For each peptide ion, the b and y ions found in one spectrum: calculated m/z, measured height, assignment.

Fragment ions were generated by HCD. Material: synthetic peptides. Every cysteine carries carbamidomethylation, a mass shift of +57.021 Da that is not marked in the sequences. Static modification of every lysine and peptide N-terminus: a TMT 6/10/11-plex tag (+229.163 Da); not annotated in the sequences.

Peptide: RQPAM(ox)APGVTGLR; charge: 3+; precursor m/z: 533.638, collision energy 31
[
m/z = 175.119; abundance = 58; assignment = y1
m/z = 193.639; abundance = 4; assignment = b1 2+
m/z = 257.669; abundance = 15; assignment = b2 2+
m/z = 306.195; abundance = 2; assignment = b3 2+
m/z = 341.714; abundance = 12; assignment = b4 2+
m/z = 345.224; abundance = 5; assignment = y3
m/z = 350.211; abundance = 50; assignment = y7 2+
m/z = 385.730; abundance = 5; assignment = y8 2+
m/z = 386.271; abundance = 4; assignment = b1
m/z = 415.231; abundance = 29; assignment = b5 2+
m/z = 446.272; abundance = 13; assignment = y4
m/z = 450.750; abundance = 22; assignment = b6 2+
m/z = 459.247; abundance = 1; assignment = y9 2+
m/z = 499.276; abundance = 6; assignment = b7 2+
m/z = 527.787; abundance = 11; assignment = b8 2+
m/z = 543.292; abundance = 4; assignment = y11 2+
m/z = 545.341; abundance = 13; assignment = y5
m/z = 577.321; abundance = 20; assignment = b9 2+
m/z = 602.362; abundance = 21; assignment = y6
m/z = 627.845; abundance = 18; assignment = b10 2+
m/z = 656.356; abundance = 61; assignment = b11 2+
m/z = 699.415; abundance = 100; assignment = y7
m/z = 712.898; abundance = 28; assignment = b12 2+
m/z = 770.452; abundance = 25; assignment = y8
m/z = 900.492; abundance = 7; assignment = b6
m/z = 917.487; abundance = 7; assignment = y9
m/z = 1085.577; abundance = 6; assignment = y11
]

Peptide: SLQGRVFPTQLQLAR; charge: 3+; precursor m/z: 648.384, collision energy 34
[
m/z = 175.119; abundance = 100; assignment = y1
m/z = 246.156; abundance = 7; assignment = y2
m/z = 317.202; abundance = 13; assignment = b1
m/z = 359.240; abundance = 7; assignment = y3
m/z = 386.237; abundance = 70; assignment = b5 2+
m/z = 430.286; abundance = 20; assignment = b2
m/z = 435.772; abundance = 15; assignment = b6 2+
m/z = 463.775; abundance = 31; assignment = y8 2+
m/z = 487.299; abundance = 11; assignment = y4
m/z = 509.306; abundance = 37; assignment = b7 2+
m/z = 537.309; abundance = 14; assignment = y9 2+
m/z = 558.345; abundance = 30; assignment = b3
m/z = 600.383; abundance = 17; assignment = y5
m/z = 608.356; abundance = 23; assignment = b9 2+
m/z = 615.366; abundance = 4; assignment = b4
m/z = 664.893; abundance = 3; assignment = y11 2+
m/z = 672.385; abundance = 98; assignment = b10 2+
m/z = 693.404; abundance = 5; assignment = y12 2+
m/z = 728.441; abundance = 19; assignment = y6
m/z = 728.927; abundance = 53; assignment = b11 2+
m/z = 757.434; abundance = 13; assignment = y13 2+
m/z = 771.467; abundance = 4; assignment = b5
m/z = 792.957; abundance = 94; assignment = b12 2+
m/z = 813.976; abundance = 13; assignment = y14 2+
m/z = 829.489; abundance = 17; assignment = y7
m/z = 849.499; abundance = 42; assignment = b13 2+
m/z = 885.017; abundance = 37; assignment = b14 2+
m/z = 926.542; abundance = 75; assignment = y8
m/z = 1017.604; abundance = 3; assignment = b7
m/z = 1073.610; abundance = 19; assignment = y9
m/z = 1172.679; abundance = 13; assignment = y10
]

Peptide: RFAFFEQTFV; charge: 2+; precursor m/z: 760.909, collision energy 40
[
m/z = 118.086; abundance = 5; assignment = y1
m/z = 265.155; abundance = 30; assignment = y2
m/z = 386.271; abundance = 18; assignment = b1
m/z = 449.760; abundance = 29; assignment = b5 2+
m/z = 514.282; abundance = 100; assignment = b6 2+
m/z = 533.340; abundance = 3; assignment = b2
m/z = 578.311; abundance = 92; assignment = b7 2+
m/z = 604.377; abundance = 12; assignment = b3
m/z = 628.835; abundance = 10; assignment = b8 2+
m/z = 751.445; abundance = 23; assignment = b4
m/z = 898.514; abundance = 19; assignment = b5
m/z = 1027.556; abundance = 50; assignment = b6
m/z = 1155.615; abundance = 14; assignment = b7
m/z = 1256.662; abundance = 3; assignment = b8
]

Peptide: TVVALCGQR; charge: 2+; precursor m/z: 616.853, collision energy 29
[
m/z = 175.119; abundance = 100; assignment = y1
m/z = 303.178; abundance = 8; assignment = y2
m/z = 331.218; abundance = 98; assignment = b1
m/z = 360.199; abundance = 23; assignment = y3
m/z = 430.286; abundance = 77; assignment = b2
m/z = 520.230; abundance = 14; assignment = y4
m/z = 529.355; abundance = 84; assignment = b3
m/z = 600.392; abundance = 93; assignment = b4
m/z = 633.314; abundance = 30; assignment = y5
m/z = 704.351; abundance = 58; assignment = y6
m/z = 713.476; abundance = 85; assignment = b5
m/z = 803.419; abundance = 64; assignment = y7
m/z = 873.507; abundance = 52; assignment = b6
m/z = 902.488; abundance = 90; assignment = y8
m/z = 930.528; abundance = 15; assignment = b7
m/z = 1058.587; abundance = 41; assignment = b8
]

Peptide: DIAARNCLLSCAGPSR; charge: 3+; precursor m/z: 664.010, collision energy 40
[
m/z = 175.119; abundance = 61; assignment = y1
m/z = 345.197; abundance = 23; assignment = b1
m/z = 378.732; abundance = 8; assignment = b5 2+
m/z = 416.225; abundance = 13; assignment = y4
m/z = 435.753; abundance = 5; assignment = b6 2+
m/z = 458.281; abundance = 56; assignment = b2
m/z = 487.262; abundance = 12; assignment = y5
m/z = 515.769; abundance = 9; assignment = b7 2+
m/z = 529.318; abundance = 100; assignment = b3
m/z = 572.311; abundance = 11; assignment = b8 2+
m/z = 600.355; abundance = 67; assignment = b4
m/z = 628.853; abundance = 13; assignment = b9 2+
m/z = 647.293; abundance = 11; assignment = y6
m/z = 672.369; abundance = 14; assignment = b10 2+
m/z = 731.356; abundance = 5; assignment = y13 2+
m/z = 734.325; abundance = 38; assignment = y7
m/z = 752.384; abundance = 17; assignment = b11 2+
m/z = 756.457; abundance = 4; assignment = b5
m/z = 766.875; abundance = 5; assignment = y14 2+
m/z = 787.903; abundance = 10; assignment = b12 2+
m/z = 816.413; abundance = 26; assignment = b13 2+
m/z = 823.417; abundance = 35; assignment = y15 2+
m/z = 847.409; abundance = 36; assignment = y8
m/z = 908.456; abundance = 9; assignment = b15 2+
m/z = 960.493; abundance = 14; assignment = y9
m/z = 1120.524; abundance = 10; assignment = y10
m/z = 1234.567; abundance = 10; assignment = y11
]

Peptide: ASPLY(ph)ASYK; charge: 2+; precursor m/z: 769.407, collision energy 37
[
m/z = 301.207; abundance = 77; assignment = b1
m/z = 376.276; abundance = 49; assignment = y1
m/z = 388.239; abundance = 100; assignment = b2
m/z = 485.292; abundance = 2; assignment = b3
m/z = 539.339; abundance = 27; assignment = y2
m/z = 575.791; abundance = 5; assignment = y7 2+
m/z = 598.376; abundance = 17; assignment = b4
m/z = 626.371; abundance = 35; assignment = y3
m/z = 697.408; abundance = 26; assignment = y4
m/z = 841.406; abundance = 12; assignment = b5
m/z = 912.443; abundance = 9; assignment = b6
m/z = 940.438; abundance = 12; assignment = y5
m/z = 999.475; abundance = 3; assignment = b7
m/z = 1150.575; abundance = 24; assignment = y7
m/z = 1237.607; abundance = 9; assignment = y8
]